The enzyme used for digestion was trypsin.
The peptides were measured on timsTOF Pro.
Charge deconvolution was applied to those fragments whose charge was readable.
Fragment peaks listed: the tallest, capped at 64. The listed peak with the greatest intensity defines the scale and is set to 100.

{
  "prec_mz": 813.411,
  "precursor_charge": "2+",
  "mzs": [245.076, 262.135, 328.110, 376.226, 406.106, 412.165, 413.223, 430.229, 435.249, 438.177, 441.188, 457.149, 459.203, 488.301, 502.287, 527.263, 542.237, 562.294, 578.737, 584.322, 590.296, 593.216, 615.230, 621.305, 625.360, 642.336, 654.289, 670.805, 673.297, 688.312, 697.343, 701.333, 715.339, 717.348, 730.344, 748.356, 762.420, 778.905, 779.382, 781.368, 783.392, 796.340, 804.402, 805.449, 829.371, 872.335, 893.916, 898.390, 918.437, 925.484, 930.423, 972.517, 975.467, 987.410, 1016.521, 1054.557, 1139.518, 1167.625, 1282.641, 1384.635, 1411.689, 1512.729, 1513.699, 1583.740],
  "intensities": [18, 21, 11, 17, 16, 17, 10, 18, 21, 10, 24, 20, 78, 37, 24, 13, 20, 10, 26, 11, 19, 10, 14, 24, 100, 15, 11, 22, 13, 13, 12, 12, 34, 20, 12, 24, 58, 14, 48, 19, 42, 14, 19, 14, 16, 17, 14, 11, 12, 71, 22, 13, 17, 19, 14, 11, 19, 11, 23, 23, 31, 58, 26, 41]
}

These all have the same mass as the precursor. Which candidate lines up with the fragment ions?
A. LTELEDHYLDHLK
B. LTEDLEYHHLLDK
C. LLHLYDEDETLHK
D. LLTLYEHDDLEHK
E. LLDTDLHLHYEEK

Choice B (LTEDLEYHHLLDK). b and y ions matched to peaks: 6 for A, 12 for B, 1 for C, 1 for D and 1 for E.

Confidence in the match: 99%
Peak identities:
* 262.135 = y2
* 488.301 = y4
* 625.360 = y5
* 762.420 = y6
* 925.484 = y7
* 1167.625 = y9
* 584.322 = y9++
* 1282.641 = y10
* 1411.689 = y11
* 1512.729 = y12
* 459.203 = b4
* 701.333 = b6
* 697.343 = y11-H2O++
* 748.356 = y12-NH3++
* 804.402 = precursor-H2O++